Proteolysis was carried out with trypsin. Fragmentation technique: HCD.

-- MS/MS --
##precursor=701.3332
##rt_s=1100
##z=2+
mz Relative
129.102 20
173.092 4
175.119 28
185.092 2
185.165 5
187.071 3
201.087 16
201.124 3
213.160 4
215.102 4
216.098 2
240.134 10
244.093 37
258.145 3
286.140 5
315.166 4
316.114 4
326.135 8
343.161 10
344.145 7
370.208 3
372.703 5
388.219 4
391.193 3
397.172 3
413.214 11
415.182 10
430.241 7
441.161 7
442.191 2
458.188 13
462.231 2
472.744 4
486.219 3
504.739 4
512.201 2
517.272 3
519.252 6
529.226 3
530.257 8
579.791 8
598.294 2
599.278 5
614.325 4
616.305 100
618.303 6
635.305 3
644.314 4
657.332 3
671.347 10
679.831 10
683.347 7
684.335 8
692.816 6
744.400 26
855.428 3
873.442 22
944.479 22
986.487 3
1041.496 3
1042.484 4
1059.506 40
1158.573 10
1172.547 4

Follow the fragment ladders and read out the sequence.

A neutral mass of 1400.652 Da follows from the precursor at m/z 701.3332 with charge 2+.

In the y series, reading runs from the C-terminus and begins at water plus a proton (19.018):
y1 175.119: +156.101 = R
y3 391.193: +216.074 = a gap that fits D + T, or E + S (order open)
y4 462.231: +71.038 = A
y5 519.252: +57.021 = G
y6 616.305: +97.053 = P
y7 744.400: +128.095 = K
y8 873.442: +129.042 = E
y9 944.479: +71.037 = A
y10 1059.506: +115.027 = D
y11 1158.573: +99.067 = V
Subtracting the last y ion from MH+: 243.09 = a gap that fits D + Q, or E + N, or G + W (order open)

Reading the b ions from the N-terminus, with a proton (1.007) as the start:
b2 244.093: +243.086 = a gap that fits D + Q, or E + N, or G + W (order open)
b3 343.161: +99.068 = V
b4 458.188: +115.027 = D
b5 529.226: +71.038 = A

Putting the steps together: <gap 243.086>VDAEKPGA<gap 216.074>R. This is not a full sequence.

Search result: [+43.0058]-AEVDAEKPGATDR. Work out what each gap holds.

The gap of 243.086 is [+43.0058]-AE, calculated 243.086.
The gap of 216.074 is TD, calculated 216.075.
Total: 1400.653 Da calculated, 1400.652 Da from the precursor.

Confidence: confident, 99%
Ions assigned: 173.092 internal AT, 175.119 y1, 187.071 internal DA, 201.087 internal AE, 215.102 internal VD, 216.098 a2, 240.134 internal EK-H2O, 244.093 b2, 258.145 internal EK, 286.140 internal VDA, 315.166 a3, 316.114 internal DAE, 326.135 internal EVD-H2O, 343.161 b3, 344.145 internal EVD, 372.703 y7(2+), 391.193 y3, 415.182 internal EVDA, 442.191 internal PGATD, 458.188 b4, 462.231 y4, 472.744 y9(2+), 519.252 y5, 529.226 b5, 530.257 y10(2+), 579.791 y11(2+), 598.294 y6-H2O, 599.278 y6-NH3, 616.305 y6, 635.305 y12-H2O(2+), 644.314 y12(2+), 692.816 prec-NH3(2+), 744.400 y7, 855.428 y8-H2O, 873.442 y8, 944.479 y9, 1041.496 y10-H2O, 1042.484 y10-NH3, 1059.506 y10, 1158.573 y11